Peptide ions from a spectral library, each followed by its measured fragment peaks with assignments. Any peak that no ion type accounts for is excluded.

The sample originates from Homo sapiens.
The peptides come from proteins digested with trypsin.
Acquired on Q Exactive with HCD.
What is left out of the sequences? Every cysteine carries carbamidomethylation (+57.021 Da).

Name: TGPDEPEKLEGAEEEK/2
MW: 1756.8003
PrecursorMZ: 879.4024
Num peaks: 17
129.102 100 y1-H2O
130.086 23 y1-NH3
147.112 35 y1
258.143 25 y2-H2O
270.107 28 int. GPD
276.154 16 y2
342.128 20 int. PDE
355.196 10 int. PEK
371.154 14 b4
662.299 16 y6
791.355 14 y7
800.367 12 y14^2
800.875 15 y14^2 isotope
828.885 17 y15^2
870.396 13 precursor-H2O^2
904.418 13 y8
1258.610 37 y11
Reliability: 0.99